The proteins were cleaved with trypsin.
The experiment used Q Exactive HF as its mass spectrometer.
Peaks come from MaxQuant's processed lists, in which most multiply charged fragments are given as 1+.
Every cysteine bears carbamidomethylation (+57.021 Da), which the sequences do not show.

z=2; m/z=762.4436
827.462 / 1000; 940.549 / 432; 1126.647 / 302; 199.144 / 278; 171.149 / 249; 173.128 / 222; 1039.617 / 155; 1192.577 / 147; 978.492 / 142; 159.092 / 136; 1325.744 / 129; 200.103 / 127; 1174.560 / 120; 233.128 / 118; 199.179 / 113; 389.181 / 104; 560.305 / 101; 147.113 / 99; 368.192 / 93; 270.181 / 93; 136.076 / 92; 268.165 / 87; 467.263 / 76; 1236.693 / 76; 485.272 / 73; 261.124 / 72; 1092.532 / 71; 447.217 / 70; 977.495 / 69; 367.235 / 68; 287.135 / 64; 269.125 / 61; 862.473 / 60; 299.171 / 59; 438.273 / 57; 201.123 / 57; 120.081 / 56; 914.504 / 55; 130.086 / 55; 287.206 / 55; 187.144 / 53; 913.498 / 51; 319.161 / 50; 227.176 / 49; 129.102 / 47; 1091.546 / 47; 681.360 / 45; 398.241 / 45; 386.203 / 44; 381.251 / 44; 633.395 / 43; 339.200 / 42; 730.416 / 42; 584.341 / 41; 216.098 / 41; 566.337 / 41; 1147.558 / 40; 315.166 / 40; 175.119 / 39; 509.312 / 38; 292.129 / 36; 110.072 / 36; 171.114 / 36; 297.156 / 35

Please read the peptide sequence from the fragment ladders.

The precursor has m/z 762.4436 and charge 2+, which gives a neutral mass of 1522.873 Da.

y fragments, read from the C-terminus, starting with one water and one proton (19.018):
y1 147.113: +128.095 = K
y3 319.161: +172.048 = a gap, perhaps D + G
y4 447.217: +128.056 = Q
y5 560.305: +113.088 = L/I
y7 730.416: +170.111 = a gap, perhaps A + V, or G + L/I
y8 827.462: +97.046 = P
y9 940.549: +113.087 = L/I
y10 1039.617: +99.068 = V
y11 1126.647: +87.030 = S
y13 1325.744: +199.097 = a gap, perhaps A + Q
The last y ion falls 198.14 short of MH+, which corresponds to a mass that would fit V + V

b series, reading in from the N-terminus, initial value a proton (1.007):
b2 199.144: +198.137 = a mass that would fit V + V
b3 270.181: +71.037 = A
b4 398.241: +128.060 = Q
b5 485.272: +87.031 = S
b6 584.341: +99.069 = V

Partial sequence: [198.137 Da]AQSVLP[170.111 Da]LQ[172.048 Da]K. L stands for leucine or isoleucine, which have the same mass.

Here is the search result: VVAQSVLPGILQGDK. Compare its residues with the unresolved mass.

198.137: VV, 198.137 by calculation
170.111: GI, 170.106 by calculation
172.048: GD, 172.048 by calculation
Total: 1522.872 Da calculated, 1522.873 Da from the precursor.

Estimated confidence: 99%
Annotation:
827.462: y8
940.549: y9
1126.647: y11
199.144: b2
171.149: a2
1039.617: y10
1325.744: y13
200.103: AQ internal
199.179: IL-CO internal
560.305: y5
147.113: y1
270.181: b3
268.165: LPG internal
467.263: b5-H2O
1236.693: y12-H2O
485.272: b5
447.217: y4
367.235: VLPG internal
287.135: AQS internal
269.125: AQS-H2O internal
299.171: VAQ internal
130.086: y1-NH3
319.161: y3
227.176: IL internal
129.102: y1-H2O
398.241: b4
386.203: VAQS internal
381.251: LPGI internal
730.416: y7
584.341: b6
216.098: QS internal
315.166: QSV internal
509.312: PGILQ internal
171.114: VA internal
297.156: QSV-H2O internal